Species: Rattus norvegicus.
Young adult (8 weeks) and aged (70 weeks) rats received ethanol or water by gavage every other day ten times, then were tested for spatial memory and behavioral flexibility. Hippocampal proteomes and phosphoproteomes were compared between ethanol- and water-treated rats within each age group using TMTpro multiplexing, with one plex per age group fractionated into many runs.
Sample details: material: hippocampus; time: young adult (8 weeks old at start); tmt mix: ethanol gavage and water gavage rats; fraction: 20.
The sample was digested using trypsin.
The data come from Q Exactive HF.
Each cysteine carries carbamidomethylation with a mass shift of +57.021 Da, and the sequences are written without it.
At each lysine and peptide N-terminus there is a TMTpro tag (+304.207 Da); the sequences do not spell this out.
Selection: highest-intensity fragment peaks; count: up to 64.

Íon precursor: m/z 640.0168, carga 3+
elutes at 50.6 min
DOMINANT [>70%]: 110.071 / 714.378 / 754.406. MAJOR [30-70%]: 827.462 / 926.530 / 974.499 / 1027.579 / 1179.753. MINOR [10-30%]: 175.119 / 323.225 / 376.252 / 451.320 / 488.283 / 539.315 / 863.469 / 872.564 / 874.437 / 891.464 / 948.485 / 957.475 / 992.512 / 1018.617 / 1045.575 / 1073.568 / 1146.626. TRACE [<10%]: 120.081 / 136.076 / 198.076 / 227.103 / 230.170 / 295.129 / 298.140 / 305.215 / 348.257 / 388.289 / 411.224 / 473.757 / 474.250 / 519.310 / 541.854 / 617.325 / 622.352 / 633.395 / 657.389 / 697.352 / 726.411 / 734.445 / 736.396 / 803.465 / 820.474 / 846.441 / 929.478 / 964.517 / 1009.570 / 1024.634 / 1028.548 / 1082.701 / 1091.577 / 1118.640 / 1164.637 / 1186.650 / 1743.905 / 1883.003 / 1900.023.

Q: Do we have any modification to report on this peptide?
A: Modifications to report: none.

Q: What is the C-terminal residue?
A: Arginine, i.e. R.

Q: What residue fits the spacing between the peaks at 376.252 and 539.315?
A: Gap 163.063: tyrosine (Y), residue mass 163.063.

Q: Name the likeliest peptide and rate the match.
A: AYTNHTVLPEALER
Confidence: 99%

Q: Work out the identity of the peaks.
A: imm H = 110.071; imm Y = 136.076; y1 = 175.119; int PE = 227.103; int PEA = 298.140; whole tag = 305.215; a1 = 348.257; b1 = 376.252; int LPEA = 411.224; y4 = 488.283; b2 = 539.315; y5 = 617.325; b3-H2O = 622.352; y6-NH3 = 697.352; y6 = 714.378; a4 = 726.411; b4-H2O = 736.396; b4 = 754.406; y7 = 827.462; a5 = 863.469; b5-NH3 = 874.437; b5 = 891.464; y8 = 926.530; a6 = 964.517; b6-H2O = 974.499; b6 = 992.512; y9-H2O = 1009.570; y9 = 1027.579; b7-H2O = 1073.568; b7 = 1091.577; y10-H2O = 1146.626; y10 = 1164.637; b8-H2O = 1186.650

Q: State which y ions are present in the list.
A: y1, y4, y5, y6, y7, y8, y9 and y10.

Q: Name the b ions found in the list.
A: b1, b2, b4, b5, b6 and b7.